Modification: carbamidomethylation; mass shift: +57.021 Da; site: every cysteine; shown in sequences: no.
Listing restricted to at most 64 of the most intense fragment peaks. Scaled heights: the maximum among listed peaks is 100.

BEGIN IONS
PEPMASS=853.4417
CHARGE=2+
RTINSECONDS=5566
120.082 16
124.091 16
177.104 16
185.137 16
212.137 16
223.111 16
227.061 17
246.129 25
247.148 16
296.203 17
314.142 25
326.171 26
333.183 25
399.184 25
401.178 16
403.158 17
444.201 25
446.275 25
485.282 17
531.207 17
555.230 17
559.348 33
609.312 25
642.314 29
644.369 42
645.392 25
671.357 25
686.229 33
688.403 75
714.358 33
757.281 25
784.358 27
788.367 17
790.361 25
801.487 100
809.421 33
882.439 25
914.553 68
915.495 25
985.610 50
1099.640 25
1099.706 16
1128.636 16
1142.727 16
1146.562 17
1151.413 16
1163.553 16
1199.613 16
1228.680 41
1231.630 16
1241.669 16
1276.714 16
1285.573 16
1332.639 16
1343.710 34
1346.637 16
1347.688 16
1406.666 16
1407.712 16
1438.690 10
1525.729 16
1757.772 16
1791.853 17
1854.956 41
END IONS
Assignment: GFGTDENAIIELLGTR (99%)
PTMs: none
Elemental formula: C74H120N20O26
Calculated monoisotopic mass: 1704.8683 Da
Precursor error: +0.3 ppm
Cleavages seen: 10 of 15
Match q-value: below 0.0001
Peak identities: 120.08 (immonium F), 177.10 (a2), 333.18 (y3), 446.28 (y4), 559.35 (y5), 671.36 (y6-NH3), 688.40 (y6), 714.36 (y13-NH3²⁺), 801.49 (y7), 914.55 (y8), 985.61 (y9), 1099.64 (y10), 1228.68 (y11), 1343.71 (y12)

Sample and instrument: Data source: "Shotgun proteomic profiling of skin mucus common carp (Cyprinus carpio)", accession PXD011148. The sample originates from Cyprinus carpio. Sample details: material: skin mucus; treatment: non-exposed control; group: non-exposed control. Peptides were generated by digestion with trypsin. Which instrument? TripleTOF 5600.